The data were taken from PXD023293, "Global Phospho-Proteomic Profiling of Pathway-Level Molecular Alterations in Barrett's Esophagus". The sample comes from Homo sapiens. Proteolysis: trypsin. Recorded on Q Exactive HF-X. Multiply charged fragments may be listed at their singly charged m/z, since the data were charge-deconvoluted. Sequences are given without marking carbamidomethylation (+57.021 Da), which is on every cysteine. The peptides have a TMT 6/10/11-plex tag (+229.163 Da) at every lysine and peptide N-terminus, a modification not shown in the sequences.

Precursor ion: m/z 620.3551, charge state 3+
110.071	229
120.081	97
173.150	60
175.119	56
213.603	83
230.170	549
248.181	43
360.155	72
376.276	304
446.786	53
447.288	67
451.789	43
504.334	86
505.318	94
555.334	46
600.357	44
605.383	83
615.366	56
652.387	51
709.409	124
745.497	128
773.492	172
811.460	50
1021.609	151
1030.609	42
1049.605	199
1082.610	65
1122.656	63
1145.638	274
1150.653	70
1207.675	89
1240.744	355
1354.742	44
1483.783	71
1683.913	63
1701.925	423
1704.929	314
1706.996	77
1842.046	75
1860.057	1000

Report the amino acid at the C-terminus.
K, that is, lysine.

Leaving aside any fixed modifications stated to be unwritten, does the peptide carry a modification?
Modifications to report: none.

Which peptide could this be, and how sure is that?
KGEFETGFEK (99%)

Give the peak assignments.
120.081 = imm F, 230.170 = intact tag, 376.276 = y1, 505.318 = y2, 652.387 = y3, 709.409 = y4, 745.497 = a3, 773.492 = b3, 1021.609 = a5, 1049.605 = b5, 1122.656 = a6, 1150.653 = b6, 1207.675 = b7, 1354.742 = b8, 1483.783 = b9

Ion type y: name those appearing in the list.
y1, y2, y3 and y4.

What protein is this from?
Eukaryotic peptide chain release factor GTP-binding subunit ERF3B (GSPT2, Q8IYD1), residues 316 to 325 (not unique: other genes encoding it, 1).

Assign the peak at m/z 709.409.
Ion y4 is the peak at m/z 709.409: the last 4 residues (GFEK), charge 1+.

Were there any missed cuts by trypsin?
n = 1; after K1.